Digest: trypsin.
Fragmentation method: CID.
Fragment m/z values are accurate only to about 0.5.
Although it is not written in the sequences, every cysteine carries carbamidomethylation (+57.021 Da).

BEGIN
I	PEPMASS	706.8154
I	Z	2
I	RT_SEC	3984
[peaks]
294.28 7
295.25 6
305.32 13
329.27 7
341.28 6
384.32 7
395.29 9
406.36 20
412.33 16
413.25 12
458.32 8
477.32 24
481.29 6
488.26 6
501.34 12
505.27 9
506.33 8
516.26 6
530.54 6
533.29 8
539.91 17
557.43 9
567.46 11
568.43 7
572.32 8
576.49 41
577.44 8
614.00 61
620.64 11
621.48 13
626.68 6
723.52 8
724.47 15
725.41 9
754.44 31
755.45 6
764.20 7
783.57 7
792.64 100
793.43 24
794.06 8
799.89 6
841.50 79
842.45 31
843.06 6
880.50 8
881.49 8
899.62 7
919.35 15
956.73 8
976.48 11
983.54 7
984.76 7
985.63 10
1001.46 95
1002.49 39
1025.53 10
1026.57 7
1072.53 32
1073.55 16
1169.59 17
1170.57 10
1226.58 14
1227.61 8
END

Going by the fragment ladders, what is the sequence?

The uncharged mass of the precursor at m/z 706.8154 (2+) is 1411.616 Da.

y series | from C-terminus | start H2O + H+ (19.018):
y ion 305.32: +286.30 = an unassigned stretch
y ion 406.36: +101.04 = T
y ion 477.32: +70.96 = A
y ion 754.44: +277.12 = maybe N + Y; order not shown
y ion 841.50: +87.06 = S
y ion 1001.46: +159.96 = C(+57.02)
y ion 1072.53: +71.07 = A
y ion 1169.59: +97.06 = P
y ion 1226.58: +56.99 = G
MH+ minus the last y ion: 186.04 = W

b-ion ladder, read starting at the N-terminus, from a single proton (1.007):
b ion 341.28: +340.27 = an unassigned stretch
b ion 412.33: +71.05 = A
b ion 572.32: +159.99 = C(+57.02)

Reading, N- to C-terminus: WGPACS<gap 277.12>AT<gap 286.30> (unresolved stretches are given as masses).

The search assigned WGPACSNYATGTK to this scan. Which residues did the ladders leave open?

277.12 Da is NY, whose residues add up to 277.106.
286.30 Da is GTK, whose residues add up to 286.164.
Whole peptide: calculated 1411.619 Da, measured 1411.616.

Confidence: almost certain, 99%
What each peak is: 305.32 is y(3)+, 406.36 is y(4)+, 477.32 is y(5)+, 754.44 is y(7)+, 841.50 is y(8)+, 1001.46 is y(9)+, 501.34 is y(9)++, 1072.53 is y(10)+, 1169.59 is y(11)+, 1226.58 is y(12)+, 614.00 is y(12)++, 341.28 is b(3)+, 412.33 is b(4)+, 572.32 is b(5)+, 983.54 is y(9)-H2O+, 576.49 is y(11)-H2O++, 919.35 is b(8)-NH3+, 384.32 is a(4)+, 842.45 is y(8)+ isotope, 1002.49 is y(9)+ isotope, 1073.55 is y(10)+ isotope, 1170.57 is y(11)+ isotope, 1227.61 is y(12)+ isotope